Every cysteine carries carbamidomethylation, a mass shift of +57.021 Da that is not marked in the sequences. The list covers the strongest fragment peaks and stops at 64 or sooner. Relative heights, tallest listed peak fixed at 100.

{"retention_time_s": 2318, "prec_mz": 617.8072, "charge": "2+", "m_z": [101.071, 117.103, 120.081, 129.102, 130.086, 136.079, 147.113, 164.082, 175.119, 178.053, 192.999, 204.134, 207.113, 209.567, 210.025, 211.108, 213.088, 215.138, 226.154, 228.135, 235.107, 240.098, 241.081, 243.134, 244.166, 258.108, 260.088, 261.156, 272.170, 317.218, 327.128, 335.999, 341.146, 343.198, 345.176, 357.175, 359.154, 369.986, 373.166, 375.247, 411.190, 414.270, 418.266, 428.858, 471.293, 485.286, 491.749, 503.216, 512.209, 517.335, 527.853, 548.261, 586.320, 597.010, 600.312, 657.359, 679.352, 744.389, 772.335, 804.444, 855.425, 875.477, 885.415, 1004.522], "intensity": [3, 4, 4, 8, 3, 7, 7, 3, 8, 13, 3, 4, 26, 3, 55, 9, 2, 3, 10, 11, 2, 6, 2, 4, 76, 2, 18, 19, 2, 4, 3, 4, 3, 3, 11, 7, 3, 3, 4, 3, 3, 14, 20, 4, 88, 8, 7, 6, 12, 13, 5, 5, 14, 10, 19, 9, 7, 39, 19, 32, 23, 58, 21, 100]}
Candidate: SFQQSADPIGGK
Confidence in the match: 99%
Bond coverage: 8 of 11
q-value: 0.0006
From protein: DUF676 domain-containing protein (CHLRE_05g233850v5, A0A2K3DRS6)
Protein positions: 316-327
Taxon: Chlamydomonas reinhardtii
Observed mass: 1233.600 Da
Stretches of unproven order: S1-F2, P8-I9
Fragment annotation: Q immonium (101.07) | F immonium (120.08) | y1-H2O (129.10) | y1-NH3 (130.09) | y1 (147.11) | y2 (204.13) | a2 (207.11) | internal-IGG (228.14) | b2 (235.11) | y3 (261.16) | y5 (471.29) | y10-H2O++ (491.75) | y6 (586.32) | y7 (657.36) | y8 (744.39) | y9-NH3 (855.43)

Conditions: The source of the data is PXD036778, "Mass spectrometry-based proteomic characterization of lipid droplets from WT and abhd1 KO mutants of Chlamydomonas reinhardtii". Source organism: Chlamydomonas reinhardtii. Recorded for this sample: material: isolated lipid droplets; treatment: nitrogen starvation; genotype: abhd1-2 knockout. The digesting enzyme was trypsin. Data were collected on Q Exactive HF.